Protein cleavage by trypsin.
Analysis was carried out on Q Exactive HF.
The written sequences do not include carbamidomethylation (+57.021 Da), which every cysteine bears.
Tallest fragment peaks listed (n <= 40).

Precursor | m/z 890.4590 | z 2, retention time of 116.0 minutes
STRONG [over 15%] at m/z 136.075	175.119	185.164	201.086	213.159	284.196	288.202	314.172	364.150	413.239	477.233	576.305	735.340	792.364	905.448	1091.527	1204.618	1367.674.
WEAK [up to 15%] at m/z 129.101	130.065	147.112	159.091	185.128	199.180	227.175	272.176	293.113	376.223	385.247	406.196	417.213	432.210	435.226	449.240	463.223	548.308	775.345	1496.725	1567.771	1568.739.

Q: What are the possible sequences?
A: VIAEYIWIGGSGMDLR
Posterior probability: 0.99
Alternative assignments: none in contention

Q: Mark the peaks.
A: 175.119 -> y1, 288.202 -> y2, 735.340 -> y7, 792.364 -> y8, 905.448 -> y9, 1091.527 -> y10, 1204.618 -> y11, 1367.674 -> y12, 1496.725 -> y13, 213.159 -> b2, 284.196 -> b3, 413.239 -> b4, 576.305 -> b5, 775.345 -> y8-17, 185.164 -> a2, 548.308 -> a5, 185.128 -> IA internal, 201.086 -> AE internal, 293.113 -> EY internal, 314.172 -> IAE internal, 364.150 -> AEY internal, 406.196 -> EYI internal, 477.233 -> IAEY internal, 136.075 -> immonium Y, 159.091 -> immonium W

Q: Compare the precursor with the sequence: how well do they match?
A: Error +0.5 ppm vs. calculated m/z 890.4585.